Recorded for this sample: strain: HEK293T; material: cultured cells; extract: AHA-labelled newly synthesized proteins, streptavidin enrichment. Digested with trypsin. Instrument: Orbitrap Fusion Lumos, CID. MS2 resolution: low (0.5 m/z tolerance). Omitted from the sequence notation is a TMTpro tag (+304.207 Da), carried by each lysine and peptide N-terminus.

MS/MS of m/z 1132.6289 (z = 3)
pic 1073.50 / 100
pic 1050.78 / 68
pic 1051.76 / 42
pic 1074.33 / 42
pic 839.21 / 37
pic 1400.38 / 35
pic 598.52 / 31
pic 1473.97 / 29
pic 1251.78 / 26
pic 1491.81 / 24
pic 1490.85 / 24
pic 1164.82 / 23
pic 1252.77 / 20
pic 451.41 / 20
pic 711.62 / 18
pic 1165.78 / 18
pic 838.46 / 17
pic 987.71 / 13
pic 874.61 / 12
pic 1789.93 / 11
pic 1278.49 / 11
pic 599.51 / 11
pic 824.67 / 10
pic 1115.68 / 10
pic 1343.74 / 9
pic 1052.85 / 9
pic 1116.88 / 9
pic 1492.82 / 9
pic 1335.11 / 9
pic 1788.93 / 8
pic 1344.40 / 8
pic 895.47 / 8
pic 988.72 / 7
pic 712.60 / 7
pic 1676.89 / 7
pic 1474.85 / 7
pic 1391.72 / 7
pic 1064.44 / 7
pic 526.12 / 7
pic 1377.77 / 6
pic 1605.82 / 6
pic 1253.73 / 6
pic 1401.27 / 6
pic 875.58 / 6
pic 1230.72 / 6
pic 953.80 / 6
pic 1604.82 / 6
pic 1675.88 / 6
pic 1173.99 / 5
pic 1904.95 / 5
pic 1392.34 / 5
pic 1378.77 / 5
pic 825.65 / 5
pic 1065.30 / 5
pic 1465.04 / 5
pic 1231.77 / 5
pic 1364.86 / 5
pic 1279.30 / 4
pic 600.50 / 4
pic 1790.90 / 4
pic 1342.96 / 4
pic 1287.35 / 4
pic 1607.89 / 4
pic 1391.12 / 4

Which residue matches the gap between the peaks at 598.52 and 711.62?
A gap of 113.10 fits leucine or isoleucine (L/I), residue mass 113.08.

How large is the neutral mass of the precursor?
The m/z less the proton mass (1.00728), all multiplied by 3, is 3394.865 Da.

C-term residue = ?
K, lysine.

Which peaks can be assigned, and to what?
451.41 y1 +K
598.52 y2 +F
711.62 y3 +L
824.67 y4 +L
1050.78 y6 +PE
526.12 y6(2+)
1164.82 y7 +N
1251.78 y8 +S
1364.86 y9 +L
1607.89 y11 +DQ
874.61 b6
987.71 b7 +I
1115.68 b8 +Q
1230.72 b9 +D
1377.77 b10 +F
1490.85 b11 +I
1675.88 b13 +NA
838.46 b13(2+)
1073.50 b17(2+)
1173.99 b19(2+) +SN
599.51 y2 13C
712.60 y3 13C
825.65 y4 13C
875.58 b6 13C
988.72 b7 13C
1051.76 y6 13C
1165.78 y7 13C
1231.77 b9 13C
1252.77 y8 13C
1378.77 b10 13C
1491.81 b11 13C
1676.89 b13 13C

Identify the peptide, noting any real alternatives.
LDQGGVIQDFINALDQLSNPELLFK
P(correct): 99%
Could also be: none close

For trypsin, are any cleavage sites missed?
Missed sites: 0.

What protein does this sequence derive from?
DNA-dependent protein kinase catalytic subunit (PRKDC, P78527), residues 3562 to 3586.